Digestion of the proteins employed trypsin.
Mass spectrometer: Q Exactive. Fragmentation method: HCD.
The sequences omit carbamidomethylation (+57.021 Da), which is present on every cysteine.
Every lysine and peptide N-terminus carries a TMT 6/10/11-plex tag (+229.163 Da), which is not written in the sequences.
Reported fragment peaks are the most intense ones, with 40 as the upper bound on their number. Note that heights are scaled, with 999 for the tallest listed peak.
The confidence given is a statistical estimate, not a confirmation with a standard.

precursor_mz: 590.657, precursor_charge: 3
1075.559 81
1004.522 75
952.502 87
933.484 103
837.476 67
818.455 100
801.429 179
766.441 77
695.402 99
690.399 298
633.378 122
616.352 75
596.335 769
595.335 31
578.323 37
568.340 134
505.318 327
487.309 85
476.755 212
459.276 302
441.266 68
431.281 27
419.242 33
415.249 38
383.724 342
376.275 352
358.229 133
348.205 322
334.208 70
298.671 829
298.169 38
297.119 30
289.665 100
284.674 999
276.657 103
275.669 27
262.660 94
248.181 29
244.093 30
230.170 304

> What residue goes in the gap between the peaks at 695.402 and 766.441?
The residue matching the gap of 71.039 is alanine (A), residue mass 71.037.

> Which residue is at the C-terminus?
Lysine (K)

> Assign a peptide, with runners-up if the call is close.
#1 QTHVAADQGQEK, very high

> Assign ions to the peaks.
230.170 -> whole tag; 244.093 -> DQ internal; 289.665 -> b3-H2O²⁺; 298.671 -> b3²⁺; 348.205 -> b4²⁺; 358.229 -> b1; 376.275 -> y1; 383.724 -> b5²⁺; 419.242 -> b6²⁺; 431.281 -> a2; 441.266 -> b2-H2O; 459.276 -> b2; 476.755 -> b7²⁺; 487.309 -> y2-H2O; 505.318 -> y2; 568.340 -> a3; 578.323 -> b3-H2O; 596.335 -> b3; 616.352 -> y3-NH3; 633.378 -> y3; 690.399 -> y4; 695.402 -> b4; 766.441 -> b5; 801.429 -> y5-NH3; 818.455 -> y5; 837.476 -> b6; 933.484 -> y6; 952.502 -> b7; 1004.522 -> y7; 1075.559 -> y8

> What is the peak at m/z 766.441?
Peak at m/z 766.441, assigned b5: the first 5 residues (QTHVA), charge 1+.

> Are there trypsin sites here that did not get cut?
Missed sites: 0.